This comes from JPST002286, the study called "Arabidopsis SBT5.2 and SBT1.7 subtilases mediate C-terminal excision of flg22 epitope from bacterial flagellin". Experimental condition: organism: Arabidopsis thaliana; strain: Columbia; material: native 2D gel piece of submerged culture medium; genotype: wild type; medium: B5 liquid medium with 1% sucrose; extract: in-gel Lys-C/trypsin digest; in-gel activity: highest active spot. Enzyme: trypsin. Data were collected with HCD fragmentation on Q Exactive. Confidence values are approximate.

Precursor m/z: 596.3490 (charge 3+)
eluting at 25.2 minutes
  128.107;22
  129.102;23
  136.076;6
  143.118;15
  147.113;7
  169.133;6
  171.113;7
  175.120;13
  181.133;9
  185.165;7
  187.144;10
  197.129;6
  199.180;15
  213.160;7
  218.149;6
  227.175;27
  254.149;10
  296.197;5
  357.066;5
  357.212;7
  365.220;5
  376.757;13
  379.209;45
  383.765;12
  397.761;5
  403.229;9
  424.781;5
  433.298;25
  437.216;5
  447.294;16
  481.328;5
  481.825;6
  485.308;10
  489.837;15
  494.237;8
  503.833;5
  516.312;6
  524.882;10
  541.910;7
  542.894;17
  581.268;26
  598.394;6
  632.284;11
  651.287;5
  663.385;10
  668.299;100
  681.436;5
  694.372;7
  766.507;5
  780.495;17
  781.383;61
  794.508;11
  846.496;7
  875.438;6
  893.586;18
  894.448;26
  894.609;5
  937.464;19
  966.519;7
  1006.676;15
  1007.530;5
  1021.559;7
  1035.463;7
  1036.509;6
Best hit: KLDKPVVLLISSDGFR 90%
PTMs: none
Calculated mass: 1786.0353 Da
Precursor mass error: -5.6 ppm
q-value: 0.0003
Order not shown by the fragments: K1-D3, P5-V6, G14-F15
Peak identities: y6 at 668.299, y7 at 781.383, y3 at 379.209, internal LL at 227.175, y5 at 581.268, b8 at 893.586, b7 at 780.495, b8++ at 447.294, b9 at 1006.676, internal LL-CO at 199.180, y1 at 175.120, b4 at 485.308, y4 at 494.237, b3 at 357.212, internal VL-CO at 185.165, internal VL at 213.160, internal PV-CO at 169.133, internal PV at 197.129, b6 at 681.436, internal PVV at 296.197, b9++ at 503.833